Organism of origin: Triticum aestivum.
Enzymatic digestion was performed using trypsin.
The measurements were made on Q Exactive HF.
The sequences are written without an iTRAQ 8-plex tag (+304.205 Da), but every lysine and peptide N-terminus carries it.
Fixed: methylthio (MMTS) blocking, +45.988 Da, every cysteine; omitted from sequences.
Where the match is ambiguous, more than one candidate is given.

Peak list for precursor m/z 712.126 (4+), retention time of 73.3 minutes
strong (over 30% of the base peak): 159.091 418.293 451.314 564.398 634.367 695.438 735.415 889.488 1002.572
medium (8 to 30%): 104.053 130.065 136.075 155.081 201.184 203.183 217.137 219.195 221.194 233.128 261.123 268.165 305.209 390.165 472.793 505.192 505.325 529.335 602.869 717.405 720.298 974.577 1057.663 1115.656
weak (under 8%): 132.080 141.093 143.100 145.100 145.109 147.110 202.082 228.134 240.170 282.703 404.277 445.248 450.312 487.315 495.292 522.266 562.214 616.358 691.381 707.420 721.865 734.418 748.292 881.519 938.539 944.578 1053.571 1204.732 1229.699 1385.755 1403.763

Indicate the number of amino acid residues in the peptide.
Residue count: 20.

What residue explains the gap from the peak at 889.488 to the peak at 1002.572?
The distance between the peaks is 113.084, which fits the residue mass of leucine or isoleucine (L/I), 113.084.

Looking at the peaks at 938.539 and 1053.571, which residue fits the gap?
Gap 115.032: aspartate (D), residue mass 115.027.

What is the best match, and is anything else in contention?
* LSETPGLINSSPYEDGWMIK (confidence 99%)

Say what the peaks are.
104.053 imm M
136.075 imm Y
155.081 PG internal
159.091 imm W
202.082 NS internal
228.134 IN internal
233.128 PY-CO internal
261.123 PY internal
268.165 PGL internal
282.703 y2++
305.209 whole tag
390.165 PYE internal
418.293 b1
451.314 y1
487.315 b2-H2O
495.292 PGLIN internal
505.192 PYED internal
505.325 b2
562.214 PYEDG internal
564.398 y2
616.358 b3-H2O
634.367 b3
695.438 y3
707.420 a4
717.405 b4-H2O
721.865 y9++
735.415 b4
748.292 PYEDGW internal
881.519 y4
889.488 b6
938.539 y5
974.577 a7
1002.572 b7
1053.571 y6
1115.656 b8
1229.699 b9
1385.755 b11-H2O
1403.763 b11